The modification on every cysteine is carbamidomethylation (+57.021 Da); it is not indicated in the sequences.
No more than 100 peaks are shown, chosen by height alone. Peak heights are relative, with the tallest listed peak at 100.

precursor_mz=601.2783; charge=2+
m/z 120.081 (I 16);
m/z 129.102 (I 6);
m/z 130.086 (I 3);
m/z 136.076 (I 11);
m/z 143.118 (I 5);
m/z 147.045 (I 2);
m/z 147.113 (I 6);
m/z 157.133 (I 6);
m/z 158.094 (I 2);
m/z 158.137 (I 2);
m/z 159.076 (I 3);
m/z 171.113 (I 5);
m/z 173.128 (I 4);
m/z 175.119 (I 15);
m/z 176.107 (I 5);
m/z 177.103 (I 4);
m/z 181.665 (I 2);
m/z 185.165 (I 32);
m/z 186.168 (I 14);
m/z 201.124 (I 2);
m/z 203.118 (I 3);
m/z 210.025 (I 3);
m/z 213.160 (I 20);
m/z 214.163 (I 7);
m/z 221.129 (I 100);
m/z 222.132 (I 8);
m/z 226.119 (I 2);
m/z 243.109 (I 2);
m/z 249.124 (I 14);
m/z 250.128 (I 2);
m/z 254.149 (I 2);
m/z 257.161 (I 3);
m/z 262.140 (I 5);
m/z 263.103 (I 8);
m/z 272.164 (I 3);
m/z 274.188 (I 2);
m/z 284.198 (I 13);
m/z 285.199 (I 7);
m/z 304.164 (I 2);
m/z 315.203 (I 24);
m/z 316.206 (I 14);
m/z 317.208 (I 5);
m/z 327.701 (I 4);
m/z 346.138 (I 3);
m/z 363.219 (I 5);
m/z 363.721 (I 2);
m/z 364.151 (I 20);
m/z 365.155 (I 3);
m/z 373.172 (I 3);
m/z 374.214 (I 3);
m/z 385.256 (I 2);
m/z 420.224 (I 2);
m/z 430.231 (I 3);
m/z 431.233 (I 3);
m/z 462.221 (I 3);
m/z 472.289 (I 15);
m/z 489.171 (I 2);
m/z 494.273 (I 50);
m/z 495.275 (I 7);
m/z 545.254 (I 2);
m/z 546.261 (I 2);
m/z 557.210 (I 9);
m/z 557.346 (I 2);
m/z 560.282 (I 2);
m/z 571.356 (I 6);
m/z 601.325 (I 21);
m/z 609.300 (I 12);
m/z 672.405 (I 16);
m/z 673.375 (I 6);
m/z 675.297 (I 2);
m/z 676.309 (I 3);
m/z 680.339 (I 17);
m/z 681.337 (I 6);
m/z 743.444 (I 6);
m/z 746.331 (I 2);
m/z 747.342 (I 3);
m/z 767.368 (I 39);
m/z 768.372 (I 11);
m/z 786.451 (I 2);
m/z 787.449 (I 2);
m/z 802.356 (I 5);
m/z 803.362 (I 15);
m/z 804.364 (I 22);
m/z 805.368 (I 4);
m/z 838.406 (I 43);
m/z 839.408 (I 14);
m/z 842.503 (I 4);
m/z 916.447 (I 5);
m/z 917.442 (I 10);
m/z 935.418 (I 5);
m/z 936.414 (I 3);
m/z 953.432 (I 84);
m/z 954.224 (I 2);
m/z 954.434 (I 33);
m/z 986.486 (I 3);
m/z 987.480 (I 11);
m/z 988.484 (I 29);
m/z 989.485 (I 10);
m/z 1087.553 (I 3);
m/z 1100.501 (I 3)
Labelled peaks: 120.081 is F immonium, 136.076 is Y immonium, 158.094 is y1-NH3, 159.076 is internal AS, 175.119 is y1, 221.129 is a2, 222.132 is a2 isotope, 249.124 is b2, 250.128 is b2 isotope, 257.161 is y2-NH3, 263.103 is internal FD, 274.188 is y2, 346.138 is b3-H2O, 364.151 is b3, 365.155 is b3 isotope, 420.224 is y3-NH3, 494.273 is y4, 495.275 is y4 isotope, 609.300 is y5, 680.339 is y6, 681.337 is y6 isotope, 767.368 is y7, 768.372 is y7 isotope, 838.406 is y8, 839.408 is y8 isotope, 935.418 is y9-H2O, 936.414 is y9-H2O isotope, 953.432 is y9, 954.434 is y9 isotope, 1100.501 is y10
Peptide call: TFDASADGYVR
Estimated confidence: high, 99%
Next best: -
Modified residues: none
Molecular formula: C52H76N14O19
Calculated mass: 1200.5411 Da
Mass error: +0.8 ppm
Intensity explained: 54%
Bond coverage: 9 of 10
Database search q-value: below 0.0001
Protein's organism: Mycobacterium tuberculosis
Measured neutral mass: 1200.542 Da
Probably mixed in: IVALGAEDDPAK/2 at m/z 599.82, with 147.113 is y1, 213.160 is b2, 284.198 is b3, 315.203 is y3, 430.231 is y4, 545.254 is y5, 802.356 is y8, 986.486 is y10

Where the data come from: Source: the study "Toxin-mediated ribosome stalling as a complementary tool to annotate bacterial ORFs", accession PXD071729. Species sampled: Mycobacterium tuberculosis H37Rv. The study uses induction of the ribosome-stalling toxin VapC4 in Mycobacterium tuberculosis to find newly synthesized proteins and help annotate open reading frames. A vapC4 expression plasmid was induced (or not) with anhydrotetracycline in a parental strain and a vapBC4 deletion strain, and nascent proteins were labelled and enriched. Digested with trypsin. The spectra were recorded on Orbitrap Eclipse.